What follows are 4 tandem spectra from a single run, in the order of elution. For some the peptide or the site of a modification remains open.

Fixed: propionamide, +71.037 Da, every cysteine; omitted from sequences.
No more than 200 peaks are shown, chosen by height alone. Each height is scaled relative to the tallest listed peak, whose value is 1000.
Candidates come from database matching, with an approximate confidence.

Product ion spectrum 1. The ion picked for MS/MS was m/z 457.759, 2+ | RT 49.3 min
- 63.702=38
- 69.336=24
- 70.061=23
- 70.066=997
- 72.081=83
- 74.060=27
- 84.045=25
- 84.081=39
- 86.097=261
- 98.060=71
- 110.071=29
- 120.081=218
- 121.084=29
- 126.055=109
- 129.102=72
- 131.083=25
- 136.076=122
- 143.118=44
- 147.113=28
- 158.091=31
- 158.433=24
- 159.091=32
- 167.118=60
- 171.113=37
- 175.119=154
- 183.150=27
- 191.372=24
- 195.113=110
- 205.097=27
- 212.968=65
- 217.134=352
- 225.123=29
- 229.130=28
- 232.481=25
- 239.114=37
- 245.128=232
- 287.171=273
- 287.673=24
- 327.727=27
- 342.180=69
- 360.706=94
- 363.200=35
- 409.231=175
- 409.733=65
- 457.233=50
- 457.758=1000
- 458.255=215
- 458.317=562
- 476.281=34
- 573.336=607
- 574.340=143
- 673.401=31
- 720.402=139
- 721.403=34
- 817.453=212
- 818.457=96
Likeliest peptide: PPFPLSTR (prob. 0.99)
Species: Bos taurus
Fragment assignments: y1+ at 175.12 | y3+ at 363.20 | y4+ at 476.28 | y5+ at 573.34 | y5++ at 287.17 | y6+ at 720.40 | y6++ at 360.71 | y7+ at 817.45 | y7++ at 409.23 | b2+ at 195.11 | b3+ at 342.18 | y1-NH3+ at 158.09 | a2+ at 167.12 | parent++ at 457.76 | int(PF-CO) at 217.13 | int(PF) at 245.13 | imm. P at 70.07 | imm. T at 74.06 | imm. L/I at 86.10 | imm. F at 120.08 | imm. F iso1 at 121.08 | y5++ iso1 at 287.67 | y7++ iso1 at 409.73 | parent++ iso1 at 458.26 | y5+ iso1 at 574.34 | y6+ iso1 at 721.40 | y7+ iso1 at 818.46

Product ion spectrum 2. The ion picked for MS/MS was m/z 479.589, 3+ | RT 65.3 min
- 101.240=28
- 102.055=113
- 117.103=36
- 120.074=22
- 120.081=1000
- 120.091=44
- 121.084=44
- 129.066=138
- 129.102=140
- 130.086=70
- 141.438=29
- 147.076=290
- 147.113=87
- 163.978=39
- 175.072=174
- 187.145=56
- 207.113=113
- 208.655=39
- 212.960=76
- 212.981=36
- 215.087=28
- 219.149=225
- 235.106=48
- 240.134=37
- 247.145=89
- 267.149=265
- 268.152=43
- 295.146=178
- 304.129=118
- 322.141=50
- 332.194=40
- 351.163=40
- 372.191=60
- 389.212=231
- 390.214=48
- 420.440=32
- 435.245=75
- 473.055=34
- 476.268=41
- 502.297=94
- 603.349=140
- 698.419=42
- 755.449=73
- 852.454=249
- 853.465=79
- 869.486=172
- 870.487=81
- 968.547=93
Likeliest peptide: SSFFVNGLT(-h2o)LGGQK (prob. 0.35)
Fragment assignments: y1+ at 147.11 | y3+ at 332.19 | y4+ at 389.21 | y5+ at 502.30 | y7+ at 698.42 | y8+ at 755.45 | y9+ at 869.49 | y9++ at 435.25 | y10+ at 968.55 | b2+ at 175.07 | b3+ at 322.14 | y1-H2O+ at 129.10 | y1-NH3+ at 130.09 | y4-NH3+ at 372.19 | y9-NH3+ at 852.45 | y10-NH3++ at 476.27 | b3-H2O+ at 304.13 | a2+ at 147.08 | int(SF-CO) at 207.11 | int(FV-CO) at 219.15 | int(SF) at 235.11 | int(FV) at 247.15 | int(FF-CO) at 267.15 | int(FF) at 295.15 | imm. F at 120.08 | imm. F iso1 at 121.08 | int(FF-CO) iso1 at 268.15 | y4+ iso1 at 390.21 | y9-NH3+ iso1 at 853.47 | y9+ iso1 at 870.49

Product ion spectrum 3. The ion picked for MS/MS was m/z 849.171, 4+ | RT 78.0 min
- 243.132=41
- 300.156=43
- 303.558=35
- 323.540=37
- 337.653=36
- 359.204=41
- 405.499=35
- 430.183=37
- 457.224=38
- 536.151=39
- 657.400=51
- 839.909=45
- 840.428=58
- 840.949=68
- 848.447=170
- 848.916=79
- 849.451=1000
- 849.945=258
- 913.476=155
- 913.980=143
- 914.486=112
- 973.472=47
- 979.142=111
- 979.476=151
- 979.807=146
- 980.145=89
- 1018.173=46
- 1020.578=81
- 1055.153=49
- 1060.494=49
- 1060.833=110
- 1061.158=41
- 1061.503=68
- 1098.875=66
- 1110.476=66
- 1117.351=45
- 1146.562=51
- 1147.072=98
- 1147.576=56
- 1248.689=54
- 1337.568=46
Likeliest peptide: VLEDPSDDTKGFFDPNTHENLTYVQLLQR picked at isotope +2 (prob. 0.60)
Fragment assignments: y5+ at 657.40 | y8+ at 1020.58 | y15++ at 913.48 | y19++ at 1146.56 | y25+++ at 979.14 | y27+++ at 1060.49 | b4+ at 457.22 | y15++ iso1 at 913.98 | y15++ iso2 at 914.49 | y25+++ iso1 at 979.48 | y25+++ iso2 at 979.81 | y25+++ iso3 at 980.15 | y27+++ iso1 at 1060.83 | y27+++ iso2 at 1061.16 | y19++ iso1 at 1147.07 | y19++ iso2 at 1147.58

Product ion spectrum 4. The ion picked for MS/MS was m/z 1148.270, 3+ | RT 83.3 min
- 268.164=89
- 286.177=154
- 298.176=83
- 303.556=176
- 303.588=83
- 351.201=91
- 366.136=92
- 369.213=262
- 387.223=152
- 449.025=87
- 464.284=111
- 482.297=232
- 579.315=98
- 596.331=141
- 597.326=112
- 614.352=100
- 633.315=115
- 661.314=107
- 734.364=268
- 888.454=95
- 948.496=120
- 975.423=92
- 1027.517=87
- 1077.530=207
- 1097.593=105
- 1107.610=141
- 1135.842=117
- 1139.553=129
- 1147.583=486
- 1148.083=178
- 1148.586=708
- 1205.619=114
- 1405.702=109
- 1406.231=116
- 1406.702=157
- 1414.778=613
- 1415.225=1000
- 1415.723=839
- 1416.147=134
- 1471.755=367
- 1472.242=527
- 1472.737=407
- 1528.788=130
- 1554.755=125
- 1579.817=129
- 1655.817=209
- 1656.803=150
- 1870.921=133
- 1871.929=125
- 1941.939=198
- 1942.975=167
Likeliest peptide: TLATLNPESSLFIIASKTFTTQETITNAETAK picked at isotope +1 (prob. 0.90)
Species: Bos taurus
Fragment assignments: y6+ at 633.32 | y7+ at 734.36 | y9+ at 948.50 | y10+ at 1077.53 | y11+ at 1205.62 | y14+ at 1554.76 | y15+ at 1655.82 | y17+ at 1870.92 | y18+ at 1941.94 | y27++ at 1471.76 | b3+ at 286.18 | b4+ at 387.22 | b6+ at 614.35 | y26-H2O++ at 1405.70 | y26-NH3++ at 1406.23 | b3-H2O+ at 268.16 | b4-H2O+ at 369.21 | b5-H2O+ at 482.30 | b6-H2O+ at 596.33 | b6-NH3+ at 597.33 | int(PESSLF) at 661.31 | y17+ iso1 at 1871.93

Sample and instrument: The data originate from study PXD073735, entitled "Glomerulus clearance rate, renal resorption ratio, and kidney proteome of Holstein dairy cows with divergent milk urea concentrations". The material is from Bos taurus. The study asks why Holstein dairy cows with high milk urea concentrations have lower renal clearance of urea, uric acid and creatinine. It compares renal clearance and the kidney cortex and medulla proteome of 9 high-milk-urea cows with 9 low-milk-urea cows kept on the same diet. Sample conditions: strain: German Holstein; material: kidney cortex and medulla; medium: total mixed ration, 15% crude protein. Digest: trypsin. The instrument was Q Exactive HF.